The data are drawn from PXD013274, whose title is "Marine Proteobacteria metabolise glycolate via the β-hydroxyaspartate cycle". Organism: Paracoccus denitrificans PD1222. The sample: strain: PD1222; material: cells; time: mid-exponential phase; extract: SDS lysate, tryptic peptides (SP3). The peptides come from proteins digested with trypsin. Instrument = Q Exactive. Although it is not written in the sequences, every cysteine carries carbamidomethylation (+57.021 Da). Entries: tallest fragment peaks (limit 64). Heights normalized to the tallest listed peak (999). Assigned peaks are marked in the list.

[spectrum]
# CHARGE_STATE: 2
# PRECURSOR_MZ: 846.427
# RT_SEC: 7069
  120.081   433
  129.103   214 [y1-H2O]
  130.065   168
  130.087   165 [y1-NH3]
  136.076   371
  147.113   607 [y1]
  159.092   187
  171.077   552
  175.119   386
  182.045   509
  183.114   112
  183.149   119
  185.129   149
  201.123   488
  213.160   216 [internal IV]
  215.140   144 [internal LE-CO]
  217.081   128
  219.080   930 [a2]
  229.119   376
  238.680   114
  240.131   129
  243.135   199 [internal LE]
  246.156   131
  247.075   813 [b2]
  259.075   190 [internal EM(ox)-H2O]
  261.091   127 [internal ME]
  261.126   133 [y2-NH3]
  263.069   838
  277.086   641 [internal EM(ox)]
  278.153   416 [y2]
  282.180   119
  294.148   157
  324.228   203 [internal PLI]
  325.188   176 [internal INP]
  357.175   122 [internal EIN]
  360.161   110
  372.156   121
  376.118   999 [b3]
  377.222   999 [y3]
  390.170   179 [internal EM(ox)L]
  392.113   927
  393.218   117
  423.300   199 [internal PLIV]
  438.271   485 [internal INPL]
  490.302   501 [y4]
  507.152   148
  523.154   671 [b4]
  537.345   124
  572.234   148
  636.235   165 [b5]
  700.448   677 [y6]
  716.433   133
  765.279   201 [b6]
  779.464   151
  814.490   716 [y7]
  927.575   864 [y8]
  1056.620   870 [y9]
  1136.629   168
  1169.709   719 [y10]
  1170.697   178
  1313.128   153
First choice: DMEM(ox)LEINPLIVMK
Match probability: 0.60
Also possible: DM(ox)EMLEINPLIVMK (0.40)
The site of the modification is ambiguous.
Protein match: Succinate--CoA ligase [ADP-forming] subunit beta (sucC, A1AZH7)